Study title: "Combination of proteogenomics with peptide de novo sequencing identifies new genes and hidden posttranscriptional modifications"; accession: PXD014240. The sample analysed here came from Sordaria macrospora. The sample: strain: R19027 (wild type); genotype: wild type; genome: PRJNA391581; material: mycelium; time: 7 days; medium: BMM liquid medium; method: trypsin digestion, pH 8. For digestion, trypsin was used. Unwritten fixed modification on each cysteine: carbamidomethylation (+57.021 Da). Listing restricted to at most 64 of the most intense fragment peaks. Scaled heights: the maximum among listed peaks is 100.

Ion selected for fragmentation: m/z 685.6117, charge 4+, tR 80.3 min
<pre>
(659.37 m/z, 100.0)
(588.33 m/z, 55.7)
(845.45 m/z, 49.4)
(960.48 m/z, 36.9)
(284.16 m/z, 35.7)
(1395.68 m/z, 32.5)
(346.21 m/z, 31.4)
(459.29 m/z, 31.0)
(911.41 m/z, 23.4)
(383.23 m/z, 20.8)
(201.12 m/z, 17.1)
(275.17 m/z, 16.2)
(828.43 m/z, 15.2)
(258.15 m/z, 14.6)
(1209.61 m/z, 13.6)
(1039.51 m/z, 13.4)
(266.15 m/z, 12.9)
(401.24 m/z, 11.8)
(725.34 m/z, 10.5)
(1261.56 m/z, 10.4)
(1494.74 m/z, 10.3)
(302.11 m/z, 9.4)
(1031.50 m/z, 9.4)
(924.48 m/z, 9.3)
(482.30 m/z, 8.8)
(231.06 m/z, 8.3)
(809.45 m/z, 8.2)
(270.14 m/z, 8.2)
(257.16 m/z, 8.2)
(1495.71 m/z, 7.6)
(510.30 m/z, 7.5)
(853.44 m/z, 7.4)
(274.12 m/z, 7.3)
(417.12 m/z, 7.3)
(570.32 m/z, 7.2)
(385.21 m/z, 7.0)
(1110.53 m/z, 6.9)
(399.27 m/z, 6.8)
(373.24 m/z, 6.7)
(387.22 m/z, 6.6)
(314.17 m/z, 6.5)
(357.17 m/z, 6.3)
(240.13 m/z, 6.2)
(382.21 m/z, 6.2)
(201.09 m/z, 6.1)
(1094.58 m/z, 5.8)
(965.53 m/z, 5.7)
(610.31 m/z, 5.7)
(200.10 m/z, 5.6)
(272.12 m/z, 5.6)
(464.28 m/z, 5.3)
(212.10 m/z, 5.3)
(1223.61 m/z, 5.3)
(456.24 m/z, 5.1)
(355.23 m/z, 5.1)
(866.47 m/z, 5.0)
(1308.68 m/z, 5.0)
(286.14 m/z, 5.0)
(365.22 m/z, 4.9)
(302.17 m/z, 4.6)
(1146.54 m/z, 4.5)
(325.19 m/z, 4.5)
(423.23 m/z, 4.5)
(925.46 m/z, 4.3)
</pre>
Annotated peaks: 200.10 is AQ internal; 201.09 is AE internal; 201.12 is b2; 212.10 is PN internal; 231.06 is DD internal; 257.16 is y2-H2O; 258.15 is y2-NH3; 272.12 is VGD internal; 275.17 is y2; 284.16 is b3-H2O; 286.14 is GDL internal; 302.17 is b3; 314.17 is AEL internal; 325.19 is PNL internal; 346.21 is y3; 373.24 is a4; 382.21 is PNLG internal; 383.23 is b4-H2O; 385.21 is VGDL internal; 387.22 is STVV internal; 401.24 is b4; 417.12 is DDAD internal; 423.23 is y7++; 459.29 is y4; 482.30 is b5-H2O; 570.32 is y5-H2O; 588.33 is y5; 659.37 is y6; 828.43 is y7-NH3; 845.45 is y7; 960.48 is y8; 1146.54 is y10; 1261.56 is y11
Candidate sequences:
  LSTVVGDLAKPNLGIDDADWAELAQK | high, 99%
Mods: none | Formula: C121H195N31O41 | Mass error: +1.8 ppm | Backbone bonds with an ion: 12 of 25 | Protein: Alpha-aminoadipate reductase (SMACR_01210, A0A8S8ZNX2) | Protein's organism: Sordaria macrospora | Precursor neutral mass: 2738.418 Da